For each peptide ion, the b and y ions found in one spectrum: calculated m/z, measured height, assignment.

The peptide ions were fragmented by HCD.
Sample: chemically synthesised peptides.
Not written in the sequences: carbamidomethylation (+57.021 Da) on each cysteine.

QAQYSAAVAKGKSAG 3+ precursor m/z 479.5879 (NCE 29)
pk 147.076 40 "y(2)"
pk 200.103 200 "b(2)"
pk 234.108 40 "y(3)"
pk 274.164 40 "y(6)(2+)"
pk 309.682 110 "y(7)(2+)"
pk 328.162 40 "b(3)"
pk 359.216 120 "y(8)(2+)"
pk 362.203 20 "y(4)"
pk 394.735 200 "y(9)(2+)"
pk 419.225 190 "y(5)"
pk 430.253 310 "y(10)(2+)"
pk 473.769 1000 "y(11)(2+)"
pk 538.280 10 "b(11)(2+)"
pk 547.320 170 "y(6)"
pk 555.301 760 "y(12)(2+)"
pk 618.357 410 "y(7)"
pk 619.330 200 "y(13)(2+)"
pk 649.294 10 "b(6)"
pk 654.849 110 "y(14)(2+)"
pk 717.425 160 "y(8)"
pk 720.331 10 "b(7)"
pk 788.462 100 "y(9)"
pk 859.500 50 "y(10)"
pk 946.532 60 "y(11)"
pk 1109.595 20 "y(12)"

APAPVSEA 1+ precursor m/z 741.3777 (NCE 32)
pk 169.097 270 "b(2)"
pk 240.134 140 "b(3)"
pk 306.130 250 "y(3)"
pk 337.187 170 "b(4)"
pk 436.255 200 "b(5)"
pk 502.251 1000 "y(5)"
pk 523.287 60 "b(6)"
pk 573.288 110 "y(6)"
pk 652.330 80 "b(7)"
pk 670.341 120 "y(7)"

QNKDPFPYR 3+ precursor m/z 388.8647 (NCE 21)
pk 175.119 30 "y(1)"
pk 218.121 140 "y(3)(2+)"
pk 243.619 20 "b(4)(2+)"
pk 292.145 60 "b(5)(2+)"
pk 338.182 40 "y(2)"
pk 340.182 30 "y(5)(2+)"
pk 365.680 50 "b(6)(2+)"
pk 371.204 20 "b(3)"
pk 435.235 1000 "y(3)"
pk 461.743 10 "y(7)(2+)"
pk 486.231 40 "b(4)"
pk 518.764 20 "y(8)(2+)"
pk 582.303 30 "y(4)"
pk 583.283 70 "b(5)"
pk 679.356 50 "y(5)"
pk 730.352 10 "b(6)"

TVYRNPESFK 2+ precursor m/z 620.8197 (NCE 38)
pk 147.113 1000 "y(1)"
pk 201.123 470 "b(2)"
pk 294.181 400 "y(2)"
pk 366.195 40 "b(6)(2+)"
pk 381.213 350 "y(3)"
pk 430.717 50 "b(7)(2+)"
pk 510.256 60 "y(4)"
pk 520.288 330 "b(4)"
pk 520.762 60 "y(8)(2+)"
pk 570.296 70 "y(9)(2+)"
pk 607.309 170 "y(5)"
pk 634.331 680 "b(5)"
pk 721.352 100 "y(6)"
pk 731.383 60 "b(6)"
pk 860.426 840 "b(7)"
pk 877.453 190 "y(7)"
pk 947.458 650 "b(8)"
pk 1040.516 610 "y(8)"
pk 1094.526 200 "b(9)"
pk 1139.584 70 "y(9)"

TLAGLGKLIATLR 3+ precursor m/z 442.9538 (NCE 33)
pk 175.119 160 "y(1)"
pk 215.139 410 "b(2)"
pk 286.176 40 "b(3)"
pk 288.203 50 "y(2)"
pk 343.198 10 "b(4)"
pk 389.251 140 "y(3)"
pk 407.779 90 "y(7)(2+)"
pk 436.290 180 "y(8)(2+)"
pk 456.282 10 "b(5)"
pk 460.288 600 "y(4)"
pk 492.832 100 "y(9)(2+)"
pk 521.343 300 "y(10)(2+)"
pk 556.861 1000 "y(11)(2+)"
pk 573.372 760 "y(5)"
pk 613.403 70 "y(12)(2+)"
pk 641.398 20 "b(7)"
pk 686.456 890 "y(6)"
pk 754.482 50 "b(8)"
pk 814.551 120 "y(7)"
pk 871.572 370 "y(8)"
pk 984.656 20 "y(9)"
pk 1041.678 20 "y(10)"

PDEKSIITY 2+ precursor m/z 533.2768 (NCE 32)
pk 182.081 790 "y(1)"
pk 213.087 180 "b(2)"
pk 283.129 1000 "y(2)"
pk 335.674 50 "b(6)(2+)"
pk 342.130 260 "b(3)"
pk 392.216 30 "b(7)(2+)"
pk 396.213 20 "y(3)"
pk 442.740 80 "b(8)(2+)"
pk 470.225 270 "b(4)"
pk 557.257 220 "b(5)"
pk 670.341 340 "b(6)"
pk 724.424 30 "y(6)"
pk 783.425 340 "b(7)"
pk 853.467 40 "y(7)"
pk 884.472 90 "b(8)"
pk 968.494 90 "y(8)"